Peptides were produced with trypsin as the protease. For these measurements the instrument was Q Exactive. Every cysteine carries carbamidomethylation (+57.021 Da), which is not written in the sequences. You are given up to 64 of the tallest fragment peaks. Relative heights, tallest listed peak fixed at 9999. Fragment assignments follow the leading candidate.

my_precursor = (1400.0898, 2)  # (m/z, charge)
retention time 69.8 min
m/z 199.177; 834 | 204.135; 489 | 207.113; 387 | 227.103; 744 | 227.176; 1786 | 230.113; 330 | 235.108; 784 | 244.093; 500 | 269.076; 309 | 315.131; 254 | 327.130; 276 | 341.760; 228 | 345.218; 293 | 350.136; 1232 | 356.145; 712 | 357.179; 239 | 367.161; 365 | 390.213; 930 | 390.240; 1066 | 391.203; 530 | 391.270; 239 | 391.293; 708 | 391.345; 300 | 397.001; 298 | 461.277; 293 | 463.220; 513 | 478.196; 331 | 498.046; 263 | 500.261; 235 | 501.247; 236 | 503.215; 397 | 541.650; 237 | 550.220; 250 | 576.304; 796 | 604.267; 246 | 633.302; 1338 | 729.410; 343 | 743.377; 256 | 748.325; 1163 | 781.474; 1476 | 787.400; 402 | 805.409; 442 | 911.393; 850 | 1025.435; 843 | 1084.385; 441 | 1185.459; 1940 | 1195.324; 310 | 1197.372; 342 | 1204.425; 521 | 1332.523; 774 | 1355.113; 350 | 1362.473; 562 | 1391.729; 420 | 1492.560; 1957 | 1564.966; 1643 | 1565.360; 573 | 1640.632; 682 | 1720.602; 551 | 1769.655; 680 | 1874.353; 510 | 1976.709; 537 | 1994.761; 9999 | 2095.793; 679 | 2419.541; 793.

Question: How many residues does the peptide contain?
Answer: 22 residues long.

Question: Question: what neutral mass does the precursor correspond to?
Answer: The neutral mass is 2798.165 Da, from (m/z − 1.00728) × 2.

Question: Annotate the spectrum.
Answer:
a2: 199.177
y2: 204.135
int(YA-CO): 207.113
int(PE): 227.103
b2: 227.176
int(QT): 230.113
int(YA): 235.108
int(DQ): 244.093
int(ADQ): 315.131
int(YAD): 350.136
int(PEE): 356.145
y3: 390.213
b3: 390.240
b4: 461.277
int(LYAD): 463.220
int(YADQ): 478.196
y4-H2O: 500.261
y4-NH3: 501.247
int(PEEF): 503.215
b5: 576.304
y5: 633.302
y6: 748.325
b7-H2O: 787.400
b7: 805.409
y7: 911.393
y8: 1025.435
y9: 1185.459
y10: 1332.523
y11: 1492.560
y15: 1994.761
y16: 2095.793

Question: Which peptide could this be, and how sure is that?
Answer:
1) LLYADQTPEEFCFCNYDDQWGK - 0.99

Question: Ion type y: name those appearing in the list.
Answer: y2, y3, y5, y6, y7, y8, y9, y10, y11, y15 and y16.

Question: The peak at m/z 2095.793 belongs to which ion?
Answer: The peak at m/z 2095.793 belongs to y16, i.e. the last 16 residues (TPEEFCFCNYDDQWGK), charge 1+.